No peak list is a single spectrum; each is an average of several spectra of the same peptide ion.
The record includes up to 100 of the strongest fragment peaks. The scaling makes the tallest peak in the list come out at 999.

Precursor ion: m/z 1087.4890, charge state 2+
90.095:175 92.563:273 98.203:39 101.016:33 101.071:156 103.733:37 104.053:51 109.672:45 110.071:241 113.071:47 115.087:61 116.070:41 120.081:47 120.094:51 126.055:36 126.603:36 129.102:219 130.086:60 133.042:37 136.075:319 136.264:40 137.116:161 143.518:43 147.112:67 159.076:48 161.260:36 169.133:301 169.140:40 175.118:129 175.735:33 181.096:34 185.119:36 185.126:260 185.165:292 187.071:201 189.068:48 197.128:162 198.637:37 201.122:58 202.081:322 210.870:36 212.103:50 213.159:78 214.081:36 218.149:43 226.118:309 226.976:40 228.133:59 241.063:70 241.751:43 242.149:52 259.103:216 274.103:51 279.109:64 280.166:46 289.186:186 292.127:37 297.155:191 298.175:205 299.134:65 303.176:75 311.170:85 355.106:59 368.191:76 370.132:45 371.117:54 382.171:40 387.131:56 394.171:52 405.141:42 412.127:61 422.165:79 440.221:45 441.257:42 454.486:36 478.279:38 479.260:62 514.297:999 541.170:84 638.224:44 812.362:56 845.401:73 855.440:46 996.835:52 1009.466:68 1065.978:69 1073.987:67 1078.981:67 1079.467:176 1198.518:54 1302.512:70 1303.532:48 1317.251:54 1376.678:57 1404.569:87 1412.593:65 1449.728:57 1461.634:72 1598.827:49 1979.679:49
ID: VINSGYQTCAEYDTDPQAAK [probable, 90%]
Calculated monoisotopic mass: 2172.9634 Da; Share of listed intensity explained: 34%; Bonds covered: 7 of 19; Protein: Osmotically-inducible putative lipoprotein OsmE (osmE, P0ADB1); Protein positions: 93-112; Taxon: Escherichia coli; Residues whose order the peaks leave open: V1-I2, N3-Q7, T8-Y12, D13-D15, P16-Q17
Peak labels: 101.071 -> Imm-Q, 129.102 -> y1-H2O, 130.086 -> y1-NH3, 136.075 -> Imm-Y, 147.112 -> y1, 185.165 -> a2, 201.122 -> y2-NH3, 213.159 -> b2, 218.149 -> y2, 259.103 -> internal NSG, 289.186 -> y3, 297.155 -> internal PQA, 368.191 -> internal PQAA, 405.141 -> internal TCAE, 422.165 -> internal NSGY, 514.297 -> y5, 845.401 -> y8, 1078.981 -> parent-NH3++, 1412.593 -> y13

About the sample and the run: The biological source of the sample is Escherichia coli. Fragmented by HCD.